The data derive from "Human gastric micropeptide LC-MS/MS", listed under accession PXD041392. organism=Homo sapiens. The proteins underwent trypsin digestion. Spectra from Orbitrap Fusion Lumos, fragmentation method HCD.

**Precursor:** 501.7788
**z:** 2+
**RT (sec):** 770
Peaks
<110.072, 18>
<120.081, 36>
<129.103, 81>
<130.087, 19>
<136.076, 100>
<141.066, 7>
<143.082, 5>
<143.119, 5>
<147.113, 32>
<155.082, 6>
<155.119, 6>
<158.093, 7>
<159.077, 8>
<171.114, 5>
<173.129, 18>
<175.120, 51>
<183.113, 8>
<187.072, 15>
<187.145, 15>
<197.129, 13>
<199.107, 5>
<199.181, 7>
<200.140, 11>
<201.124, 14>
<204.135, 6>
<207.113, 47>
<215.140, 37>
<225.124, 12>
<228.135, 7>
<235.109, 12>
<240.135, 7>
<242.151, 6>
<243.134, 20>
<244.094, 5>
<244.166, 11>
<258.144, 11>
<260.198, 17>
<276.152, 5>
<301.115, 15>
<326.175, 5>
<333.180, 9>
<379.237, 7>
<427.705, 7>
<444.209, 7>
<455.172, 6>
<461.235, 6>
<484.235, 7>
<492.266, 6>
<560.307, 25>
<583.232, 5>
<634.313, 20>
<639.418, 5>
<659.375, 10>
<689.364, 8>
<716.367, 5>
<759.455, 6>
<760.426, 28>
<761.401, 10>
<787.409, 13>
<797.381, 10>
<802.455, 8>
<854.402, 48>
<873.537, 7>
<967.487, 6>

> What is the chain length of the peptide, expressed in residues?
Number of residues: 9.

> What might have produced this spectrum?
ELTVVQGEK (confidence 0.99)

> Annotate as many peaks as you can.
129.103 = y1-H2O, 130.087 = y1-NH3, 147.113 = y1, 215.140 = a2, 225.124 = b2-H2O, 243.134 = b2, 258.144 = y2-H2O, 276.152 = y2, 326.175 = b3-H2O, 333.180 = y3, 444.209 = y4-NH3, 461.235 = y4, 560.307 = y5, 659.375 = y6, 760.426 = y7